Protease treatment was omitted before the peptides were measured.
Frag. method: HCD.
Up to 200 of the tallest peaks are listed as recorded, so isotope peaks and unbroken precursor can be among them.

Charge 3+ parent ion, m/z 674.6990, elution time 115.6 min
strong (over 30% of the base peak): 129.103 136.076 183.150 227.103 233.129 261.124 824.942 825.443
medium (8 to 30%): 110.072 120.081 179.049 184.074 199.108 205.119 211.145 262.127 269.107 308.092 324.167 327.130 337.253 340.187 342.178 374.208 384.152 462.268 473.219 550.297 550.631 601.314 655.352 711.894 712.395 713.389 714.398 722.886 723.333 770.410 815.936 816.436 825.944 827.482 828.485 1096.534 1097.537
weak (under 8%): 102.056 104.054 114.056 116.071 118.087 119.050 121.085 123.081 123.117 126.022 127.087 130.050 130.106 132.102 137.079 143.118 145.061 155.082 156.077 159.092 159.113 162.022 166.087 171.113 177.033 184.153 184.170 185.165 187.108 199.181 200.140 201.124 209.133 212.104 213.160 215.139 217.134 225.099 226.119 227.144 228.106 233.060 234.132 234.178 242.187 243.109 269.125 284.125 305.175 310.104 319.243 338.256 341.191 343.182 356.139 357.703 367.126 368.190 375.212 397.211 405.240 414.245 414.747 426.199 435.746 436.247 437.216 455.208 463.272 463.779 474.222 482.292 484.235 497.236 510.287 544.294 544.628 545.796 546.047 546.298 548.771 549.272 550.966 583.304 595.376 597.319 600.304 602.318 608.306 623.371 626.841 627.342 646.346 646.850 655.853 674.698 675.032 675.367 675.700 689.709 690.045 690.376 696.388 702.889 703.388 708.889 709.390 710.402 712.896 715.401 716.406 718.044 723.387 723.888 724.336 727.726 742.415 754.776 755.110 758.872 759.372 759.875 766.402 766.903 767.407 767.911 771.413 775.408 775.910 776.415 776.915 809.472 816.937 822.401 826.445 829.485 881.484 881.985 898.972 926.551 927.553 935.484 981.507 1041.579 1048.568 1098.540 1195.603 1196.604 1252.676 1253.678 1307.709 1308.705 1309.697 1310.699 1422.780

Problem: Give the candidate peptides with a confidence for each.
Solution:
#1 YPIPELGPNDVLLKMHSV, high

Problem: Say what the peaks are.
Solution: imm(E) = 102.056, imm(M) = 104.054, imm(H) = 110.072, y1 = 118.087, int. GP-CO = 127.087, imm(Y) = 136.076, imm(Y) isotope = 137.079, int. LG-CO = 143.118, int. GP = 155.082, int. LG = 171.113, int. PI-CO = 183.150, int. PI-CO isotope = 184.153, int. VL-CO = 185.165, y2-H2O = 187.108, int. PE-CO = 199.108, y2 = 205.119, int. PI = 211.145, int. PN = 212.104, int. VL = 213.160, int. HS = 225.099, int. PE = 227.103, int. PE isotope = 228.106, a2 = 233.129, a2 isotope = 234.132, int. LK = 242.187, b2 = 261.124, b2 isotope = 262.127, int. MH = 269.107, int. GPN = 269.125, y3-H2O = 324.167, int. PND = 327.130, int. IPE = 340.187, int. IPE isotope = 341.191, y3 = 342.178, y3 isotope = 343.182, int. MHS = 356.139, y6 2+ = 357.703, b3 = 374.208, b3 isotope = 375.212, int. GPND = 384.152, int. PELG = 397.211, y7-H2O 2+ = 405.240, y7 2+ = 414.245, y7 2+ isotope = 414.747, int. PNDV = 426.199, y4-H2O = 455.208, y8 2+ = 463.779, y4 = 473.219, y4 isotope = 474.222, int. KMHS = 484.235, int. LKMH = 510.287, y15 3+ = 550.297, y15 3+ isotope = 550.631, y15 3+ 2nd isotope = 550.966, y5-H2O = 583.304, b5 = 600.304, y5 = 601.314, y5 isotope = 602.318, int. PELGPN = 608.306, y11 2+ = 626.841, y11 2+ isotope = 627.342, y12-H2O 2+ = 646.346, y12-H2O 2+ isotope = 646.850, y12 2+ = 655.352, y12 2+ isotope = 655.853, precursor 3+ = 674.698, precursor 3+ isotope = 675.032, precursor 3+ 2nd isotope = 675.367, precursor 3+ 3rd isotope = 675.700, y6-H2O = 696.388, y13-H2O 2+ = 702.889, y13-H2O 2+ isotope = 703.388, y13 2+ = 711.894, y13 2+ isotope = 712.395, y13 2+ 2nd isotope = 712.896, b6 = 713.389, y6 = 714.398, y6 isotope = 715.401, y6 2nd isotope = 716.406, a7 = 742.415, b7 = 770.410, b7 isotope = 771.413, y7-H2O = 809.472, y15-H2O 2+ = 815.936, y15-H2O 2+ isotope = 816.436, y15-H2O 2+ 2nd isotope = 816.937, y15 2+ = 824.942, y15 2+ isotope = 825.443, y15 2+ 2nd isotope = 825.944, y15 2+ 3rd isotope = 826.445, y7 = 827.482, y7 isotope = 828.485, y7 2nd isotope = 829.485, y16 2+ = 881.484, y16 2+ isotope = 881.985, y8 = 926.551, y8 isotope = 927.553, b9 = 981.507, y9 = 1041.579, b10 = 1096.534, b10 isotope = 1097.537, b10 2nd isotope = 1098.540, b11 = 1195.603, b11 isotope = 1196.604, y11 = 1252.676, y11 isotope = 1253.678, y12 = 1309.697, y12 isotope = 1310.699, y13 = 1422.780